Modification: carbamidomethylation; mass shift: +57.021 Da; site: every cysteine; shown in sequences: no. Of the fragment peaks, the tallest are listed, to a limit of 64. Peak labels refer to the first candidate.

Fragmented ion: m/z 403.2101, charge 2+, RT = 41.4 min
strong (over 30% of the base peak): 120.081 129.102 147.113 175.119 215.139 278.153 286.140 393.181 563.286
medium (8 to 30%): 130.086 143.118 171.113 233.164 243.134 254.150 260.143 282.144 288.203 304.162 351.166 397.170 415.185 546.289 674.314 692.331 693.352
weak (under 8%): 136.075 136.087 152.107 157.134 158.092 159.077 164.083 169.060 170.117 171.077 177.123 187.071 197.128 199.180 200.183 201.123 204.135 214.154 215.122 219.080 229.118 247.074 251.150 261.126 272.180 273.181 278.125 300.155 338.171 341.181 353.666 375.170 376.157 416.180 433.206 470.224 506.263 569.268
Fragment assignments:
129.102 → y1-H2O
130.086 → y1-NH3
143.118 → internal GI-CO
147.113 → y1
159.077 → internal EG-CO
169.060 → internal EG-H2O
171.113 → internal GI
187.071 → internal EG
201.123 → internal ID-CO
215.139 → a2
219.080 → internal DM-CO
229.118 → internal ID
243.134 → b2
247.074 → internal DM
260.143 → y2-H2O
261.126 → y2-NH3
278.153 → y2
282.144 → y5++
286.140 → internal GID
300.155 → b3
375.170 → y3-H2O
376.157 → y3-NH3
393.181 → y3
415.185 → internal EGID
506.263 → y4
563.286 → y5
674.314 → y6-H2O
692.331 → y6
Top hit: LEGIDMK
Assignment confidence: high
Modified residues: none | Error: +0.6 ppm | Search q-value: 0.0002 | Protein's organism: Treponema denticola | Order not shown by the fragments: none

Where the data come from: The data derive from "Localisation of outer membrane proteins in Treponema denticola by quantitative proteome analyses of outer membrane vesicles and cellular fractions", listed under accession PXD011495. Sampled organism(s): Treponema denticola ATCC 35405. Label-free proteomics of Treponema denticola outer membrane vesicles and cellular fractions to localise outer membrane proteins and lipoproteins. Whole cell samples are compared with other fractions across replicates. The sample was digested using trypsin. MS instrument: Q Exactive.